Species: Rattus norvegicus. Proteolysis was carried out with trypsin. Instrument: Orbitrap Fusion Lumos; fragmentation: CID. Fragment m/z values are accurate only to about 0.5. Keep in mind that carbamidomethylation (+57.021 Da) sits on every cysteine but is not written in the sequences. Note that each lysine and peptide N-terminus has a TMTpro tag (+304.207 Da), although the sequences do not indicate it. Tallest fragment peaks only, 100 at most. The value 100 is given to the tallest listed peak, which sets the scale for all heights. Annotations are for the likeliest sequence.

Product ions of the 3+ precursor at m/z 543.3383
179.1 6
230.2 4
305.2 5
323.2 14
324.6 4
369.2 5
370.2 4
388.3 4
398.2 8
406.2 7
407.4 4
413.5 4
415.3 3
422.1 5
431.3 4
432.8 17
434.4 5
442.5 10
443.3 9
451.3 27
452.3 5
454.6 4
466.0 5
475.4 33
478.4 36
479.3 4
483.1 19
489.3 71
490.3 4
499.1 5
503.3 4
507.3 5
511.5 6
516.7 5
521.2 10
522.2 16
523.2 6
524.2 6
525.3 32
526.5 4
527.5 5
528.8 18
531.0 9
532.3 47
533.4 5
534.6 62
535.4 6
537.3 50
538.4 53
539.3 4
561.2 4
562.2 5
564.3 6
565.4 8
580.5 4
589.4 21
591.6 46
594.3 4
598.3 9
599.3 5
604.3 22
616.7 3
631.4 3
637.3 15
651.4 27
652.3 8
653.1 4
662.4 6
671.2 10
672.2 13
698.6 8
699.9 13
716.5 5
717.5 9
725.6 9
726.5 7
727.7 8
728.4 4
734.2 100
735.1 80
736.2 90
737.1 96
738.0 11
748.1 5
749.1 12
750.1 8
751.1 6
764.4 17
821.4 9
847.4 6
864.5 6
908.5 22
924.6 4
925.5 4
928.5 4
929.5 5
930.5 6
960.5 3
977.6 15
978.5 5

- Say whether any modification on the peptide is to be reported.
  Nope.

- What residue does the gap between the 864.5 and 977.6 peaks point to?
  Observed 113.1, residue mass 113.1, matched to leucine or isoleucine (L/I).

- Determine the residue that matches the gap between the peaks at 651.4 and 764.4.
  Gap: 113.0 | Match: leucine or isoleucine (L/I) | Residue mass: 113.1

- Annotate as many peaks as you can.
  m/z 451.3: y1
m/z 538.4: y2
m/z 651.4: y3
m/z 764.4: y4
m/z 821.4: y5
m/z 864.5: b6
m/z 432.8: b6++
m/z 977.6: b7
m/z 489.3: b7++
m/z 589.4: b9++
m/z 452.3: y1 iso1
m/z 539.3: y2 iso1
m/z 652.3: y3 iso1
m/z 978.5: b7 iso1

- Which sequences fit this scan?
  RGTSTGIISK
Certainty: strong
Close rivals: nothing close

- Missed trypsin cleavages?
  1, after R1.